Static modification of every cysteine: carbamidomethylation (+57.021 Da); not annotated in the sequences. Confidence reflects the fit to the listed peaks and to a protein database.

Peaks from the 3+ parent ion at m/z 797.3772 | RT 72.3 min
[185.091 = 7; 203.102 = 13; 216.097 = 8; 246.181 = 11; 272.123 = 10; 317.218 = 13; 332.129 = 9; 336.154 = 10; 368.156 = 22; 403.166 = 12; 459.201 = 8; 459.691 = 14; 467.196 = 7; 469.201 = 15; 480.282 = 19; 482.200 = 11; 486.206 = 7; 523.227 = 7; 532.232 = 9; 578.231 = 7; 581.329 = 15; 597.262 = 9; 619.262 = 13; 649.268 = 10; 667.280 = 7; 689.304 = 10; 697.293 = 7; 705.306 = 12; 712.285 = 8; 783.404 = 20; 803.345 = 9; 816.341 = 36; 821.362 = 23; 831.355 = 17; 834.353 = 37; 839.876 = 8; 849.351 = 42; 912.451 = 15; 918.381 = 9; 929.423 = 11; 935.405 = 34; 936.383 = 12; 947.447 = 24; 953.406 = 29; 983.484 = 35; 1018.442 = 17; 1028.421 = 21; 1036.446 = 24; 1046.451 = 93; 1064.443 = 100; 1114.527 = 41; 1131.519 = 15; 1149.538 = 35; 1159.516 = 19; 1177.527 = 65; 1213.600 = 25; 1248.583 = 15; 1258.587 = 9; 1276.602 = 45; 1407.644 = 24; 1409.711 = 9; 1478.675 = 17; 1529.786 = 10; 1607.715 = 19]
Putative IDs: {"TEHTQN(deam)HSQIVMAEAMTYAVK": "95%"}
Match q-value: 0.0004; Protein: Cytosol aminopeptidase (g.23098, A0A1B6G7K8)
Identified fragments: {"a2": 203.102, "int(SQ)": 216.097, "y2": 246.181, "int(AEA)": 272.123, "y3": 317.218, "int(MAE)": 332.129, "int(TYA)": 336.154, "b3": 368.156, "int(MAEA)": 403.166, "b8-18^2+": 459.691, "int(AMTY)": 467.196, "b4": 469.201, "y4": 480.282, "int(HTQN(deam))": 482.200, "y5": 581.329, "b5": 597.262, "b6": 712.285, "y7": 783.404, "b15-17^2+": 831.355, "b15^2+": 839.876, "b7": 849.351, "y8": 912.451, "b8-18": 918.381, "b8": 936.383, "y9": 983.484, "a9": 1036.446, "b9": 1064.443, "y10": 1114.527, "b10-18": 1159.516, "b10": 1177.527, "y11": 1213.600, "b11-18": 1258.587, "b11": 1276.602, "b12": 1407.644, "b13": 1478.675, "b14": 1607.715}

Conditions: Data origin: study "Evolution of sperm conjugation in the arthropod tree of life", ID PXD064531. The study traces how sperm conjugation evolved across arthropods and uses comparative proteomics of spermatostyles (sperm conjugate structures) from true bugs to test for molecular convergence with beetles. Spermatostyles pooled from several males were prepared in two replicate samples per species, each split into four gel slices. For digestion, trypsin was used. Run on Orbitrap Fusion Lumos.